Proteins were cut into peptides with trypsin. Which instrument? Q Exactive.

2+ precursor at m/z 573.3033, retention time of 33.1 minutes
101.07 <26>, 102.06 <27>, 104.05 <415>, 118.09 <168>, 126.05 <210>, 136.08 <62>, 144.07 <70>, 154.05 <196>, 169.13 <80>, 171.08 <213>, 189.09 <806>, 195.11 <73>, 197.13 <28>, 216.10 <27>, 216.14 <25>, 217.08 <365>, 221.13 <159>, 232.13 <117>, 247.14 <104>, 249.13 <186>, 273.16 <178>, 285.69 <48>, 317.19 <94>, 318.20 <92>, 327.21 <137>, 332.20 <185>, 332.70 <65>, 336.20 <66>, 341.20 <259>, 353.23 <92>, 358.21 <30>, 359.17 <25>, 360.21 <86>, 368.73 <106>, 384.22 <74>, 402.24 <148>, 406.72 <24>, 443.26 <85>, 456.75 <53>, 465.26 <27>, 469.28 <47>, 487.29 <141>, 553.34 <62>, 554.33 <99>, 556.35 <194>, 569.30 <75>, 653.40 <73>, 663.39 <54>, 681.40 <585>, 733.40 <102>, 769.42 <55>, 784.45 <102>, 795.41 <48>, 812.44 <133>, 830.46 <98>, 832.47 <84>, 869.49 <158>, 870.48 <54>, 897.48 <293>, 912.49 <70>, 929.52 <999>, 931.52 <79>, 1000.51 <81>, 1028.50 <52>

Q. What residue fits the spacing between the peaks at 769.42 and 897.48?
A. Measured gap 128.06 versus residue mass 128.06: a match to glutamine (Q).

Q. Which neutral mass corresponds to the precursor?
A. With 1.00728 as the proton mass, (m/z − 1.00728) × 2 = 1144.592 Da.

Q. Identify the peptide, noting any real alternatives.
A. SEPVRLSQMV (prob. 0.99)

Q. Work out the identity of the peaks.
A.
imm. Q 101.07
imm. E 102.06
imm. M 104.05
y1 118.09
PV-CO internal 169.13
a2 189.09
PV internal 197.13
SQ internal 216.10
b2 217.08
y2 249.13
PVR internal 353.23
y3-H2O 359.17
y8-NH3^2 456.75
y8^2 465.26
PVRLS internal 553.34
b5 569.30
PVRLSQ internal 681.40
y6 733.40
b7 769.42
y7 832.47
a8 869.49
b8 897.48
y8-NH3 912.49
y8 929.52